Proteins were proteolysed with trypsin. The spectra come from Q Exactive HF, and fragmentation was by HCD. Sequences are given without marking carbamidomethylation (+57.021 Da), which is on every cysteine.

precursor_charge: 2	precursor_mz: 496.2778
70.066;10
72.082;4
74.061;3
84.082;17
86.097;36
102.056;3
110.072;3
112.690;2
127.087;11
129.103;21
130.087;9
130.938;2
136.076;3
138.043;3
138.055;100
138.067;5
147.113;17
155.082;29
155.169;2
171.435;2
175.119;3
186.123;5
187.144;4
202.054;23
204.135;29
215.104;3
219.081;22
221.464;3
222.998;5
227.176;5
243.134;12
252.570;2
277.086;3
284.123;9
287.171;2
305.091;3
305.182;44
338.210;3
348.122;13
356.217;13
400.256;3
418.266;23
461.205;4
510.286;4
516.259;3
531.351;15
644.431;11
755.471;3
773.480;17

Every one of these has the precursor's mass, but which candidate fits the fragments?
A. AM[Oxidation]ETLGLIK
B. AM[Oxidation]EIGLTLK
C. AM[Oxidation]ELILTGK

Answer: C

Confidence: 99%
Ion assignments:
immonium T 74.06
immonium K-NH3 84.08
immonium L/I 86.10
immonium E 102.06
y1-H2O 129.10
y1-NH3 130.09
y1 147.11
b2-CH4SO 155.08
y2-H2O 186.12
y2 204.14
b2 219.08
int(LI) 227.18
int(EL) 243.13
int(M[Oxidation]E) 277.09
b3-CH4SO 284.12
y3-H2O 287.17
y3 305.18
int(ELI-H2O) 338.21
b3 348.12
int(ELI) 356.22
y4-H2O 400.26
y4 418.27
b4 461.21
y5 531.35
y6 644.43
y7-H2O 755.47
y7 773.48